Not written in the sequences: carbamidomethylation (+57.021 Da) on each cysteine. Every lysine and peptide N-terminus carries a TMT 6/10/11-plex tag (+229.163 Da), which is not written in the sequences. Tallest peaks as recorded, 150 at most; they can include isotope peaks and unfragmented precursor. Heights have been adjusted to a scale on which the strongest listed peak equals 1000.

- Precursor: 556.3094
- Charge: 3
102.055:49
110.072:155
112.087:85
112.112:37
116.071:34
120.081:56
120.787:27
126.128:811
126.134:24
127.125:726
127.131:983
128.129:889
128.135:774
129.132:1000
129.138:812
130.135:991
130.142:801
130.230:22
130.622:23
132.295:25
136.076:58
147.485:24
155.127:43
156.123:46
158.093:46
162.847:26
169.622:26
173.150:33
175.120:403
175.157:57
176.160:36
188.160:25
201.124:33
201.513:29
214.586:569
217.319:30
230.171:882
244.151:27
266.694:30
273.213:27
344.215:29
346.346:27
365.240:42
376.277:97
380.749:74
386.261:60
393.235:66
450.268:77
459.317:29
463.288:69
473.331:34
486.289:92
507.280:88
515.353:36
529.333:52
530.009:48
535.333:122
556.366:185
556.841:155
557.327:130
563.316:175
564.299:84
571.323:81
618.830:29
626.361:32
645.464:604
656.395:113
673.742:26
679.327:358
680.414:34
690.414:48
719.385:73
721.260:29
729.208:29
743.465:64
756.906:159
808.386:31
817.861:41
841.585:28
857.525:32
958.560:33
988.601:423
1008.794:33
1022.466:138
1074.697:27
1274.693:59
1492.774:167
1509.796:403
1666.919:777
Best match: YNGDVEDIKR
ID confidence: confident
Modifications: only the fixed ones; Chemical formula: C67[13C]8H121N17[15N]2O23; Share of listed intensity explained: 75%; Cleavages seen: 8 of 9; Protein: LIM domain only protein 7 (LMO7, Q8WWI1); Organism: Homo sapiens; Measured neutral mass: 1665.906 Da
Assigned peaks: imm(E) (102.055), imm(R-NH3) (112.087), reporter ion (126.128), reporter ion (126.134), reporter ion (127.125), reporter ion (127.131), reporter ion (128.129), reporter ion (128.135), reporter ion (129.132), reporter ion (129.138), reporter ion (130.135), reporter ion (130.142), imm(Y) (136.076), y1-NH3 (158.093), y1 (175.120), whole tag (230.171), y2^2+ (266.694), a1 (365.240), y4^2+ (380.749), b1 (393.235), y6-NH3^2+ (486.289), b2 (507.280), y2-NH3 (515.353), b3 (564.299), y3 (645.464), b4 (679.327), y4-NH3 (743.465), y6 (988.601), b7 (1022.466), y9 (1274.693), p (1666.919)

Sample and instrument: The sample was prepared from Homo sapiens. Sample conditions: strain: iPSC line with NKX2-1 GFP and SFTPC tdTomato reporters; material: iPSC-derived alveolar epithelial type 2 cells; genotype: doxycycline-inducible KRAS G12D in AAVS1; extract: whole proteome; tmt mix: doxycycline vs vehicle. The protease used was trypsin. Measurements were performed with Q Exactive HF-X as the instrument. Peaks come from MaxQuant's processed lists, in which most multiply charged fragments are given as 1+.